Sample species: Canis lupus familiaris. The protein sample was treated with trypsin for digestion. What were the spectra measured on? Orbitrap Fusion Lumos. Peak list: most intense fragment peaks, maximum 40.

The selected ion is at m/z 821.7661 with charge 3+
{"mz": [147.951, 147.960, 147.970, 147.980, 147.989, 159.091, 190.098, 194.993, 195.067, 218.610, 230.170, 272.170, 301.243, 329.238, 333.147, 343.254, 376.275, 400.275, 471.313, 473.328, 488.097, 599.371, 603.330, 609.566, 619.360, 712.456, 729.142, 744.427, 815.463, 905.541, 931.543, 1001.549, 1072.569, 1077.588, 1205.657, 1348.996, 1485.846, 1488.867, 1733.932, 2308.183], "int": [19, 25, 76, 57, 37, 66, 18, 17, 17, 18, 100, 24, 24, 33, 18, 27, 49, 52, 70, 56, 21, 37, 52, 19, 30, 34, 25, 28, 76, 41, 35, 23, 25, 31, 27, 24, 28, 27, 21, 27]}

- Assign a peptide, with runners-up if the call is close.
  - [TMT6plex]-VAAWSAWAADQGDFEK[TMT6plex]PR 99%

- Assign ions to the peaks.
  {"cleaved tag": 230.170, "b6": 815.463, "b3": 471.313, "imm W": 159.091, "b2": 400.275, "y8++": 603.330, "y5": 905.541, "b1": 329.238, "y7": 1077.588, "b5": 744.427, "y8": 1205.657, "b8": 1072.569, "a1": 301.243, "y2": 272.170, "b7": 1001.549}

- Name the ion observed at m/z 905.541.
  m/z 905.541 represents y5, namely the last 5 residues (FEKPR), charge 1+.

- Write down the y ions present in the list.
  y2, y5, y7 and y8.

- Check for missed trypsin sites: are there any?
  No.